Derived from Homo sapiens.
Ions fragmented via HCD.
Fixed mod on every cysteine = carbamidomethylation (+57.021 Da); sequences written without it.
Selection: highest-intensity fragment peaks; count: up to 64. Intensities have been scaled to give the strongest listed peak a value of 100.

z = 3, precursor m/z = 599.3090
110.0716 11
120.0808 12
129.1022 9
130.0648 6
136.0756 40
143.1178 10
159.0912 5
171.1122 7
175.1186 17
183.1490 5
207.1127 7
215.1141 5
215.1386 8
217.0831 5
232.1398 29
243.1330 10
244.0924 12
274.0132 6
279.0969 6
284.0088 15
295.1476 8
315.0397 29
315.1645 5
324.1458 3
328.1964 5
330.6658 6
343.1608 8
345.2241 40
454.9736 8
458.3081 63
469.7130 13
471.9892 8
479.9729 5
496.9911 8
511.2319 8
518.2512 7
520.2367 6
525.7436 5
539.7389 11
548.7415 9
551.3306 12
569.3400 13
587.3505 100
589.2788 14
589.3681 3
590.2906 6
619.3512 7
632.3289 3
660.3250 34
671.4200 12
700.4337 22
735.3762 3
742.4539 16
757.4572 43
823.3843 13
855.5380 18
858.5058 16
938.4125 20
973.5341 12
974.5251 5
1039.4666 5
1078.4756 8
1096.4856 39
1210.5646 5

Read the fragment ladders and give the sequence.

The precursor m/z of 599.3090 at charge 3+ translates to a neutral mass of 1794.905 Da.

Reading from the C-terminal end, the y series starts at water plus a proton (19.018):
y1 175.1186: +156.1008 = R
y2 232.1398: +57.0212 = G
y3 345.2241: +113.0843 = L/I
y4 458.3081: +113.0840 = L/I
y5 587.3505: +129.0424 = E
y6 700.4337: +113.0832 = L/I
y7 757.4572: +57.0235 = G
y8 858.5058: +101.0486 = T
y9 973.5341: +115.0283 = D
The gap from the last y ion to the whole peptide (MH+) is 822.38, which corresponds to an unread stretch

b series, N-terminal residue first, counted from a proton (1.007):
b ion 518.2512: +517.2439 = an unread stretch
b ion 660.3250: +142.0738 = a mass that would fit A + A
b ion 823.3843: +163.0593 = Y
b ion 938.4125: +115.0282 = D
b ion 1039.4666: +101.0541 = T
b ion 1096.4856: +57.0190 = G

These singly charged ions give only part of the sequence: [gap 517.2439][gap 142.0738]YDTGLELLGR. Mass does not tell L from I, so L stands for either.

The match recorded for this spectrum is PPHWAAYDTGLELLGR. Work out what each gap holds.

The gap of 517.2439 is PPHW, calculated 517.244.
The gap of 142.0738 is AA, calculated 142.074.
The whole peptide comes to 1794.905 Da, against 1794.905 measured.

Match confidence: near certain, 99%
Matched peaks: 175.1186: y1, 232.1398: y2, 345.2241: y3, 458.3081: y4, 587.3505: y5, 700.4337: y6, 757.4572: y7, 858.5058: y8, 973.5341: y9, 518.2512: b4, 295.1476: b5++, 660.3250: b6, 330.6658: b6++, 823.3843: b7, 938.4125: b8, 469.7130: b8++, 1039.4666: b9, 520.2367: b9++, 1096.4856: b10, 548.7415: b10++, 215.1141: y2-NH3, 328.1964: y3-NH3, 569.3400: y5-H2O, 511.2319: b9-H2O++, 1078.4756: b10-H2O, 539.7389: b10-H2O++, 632.3289: a6, 143.1178: int(GL-CO), 171.1122: int(GL), 215.1386: int(LE-CO), 217.0831: int(DT), 243.1330: int(LE), 279.0969: int(YD), 324.1458: int(HW), 110.0716: imm(H), 136.0756: imm(Y), 159.0912: imm(W)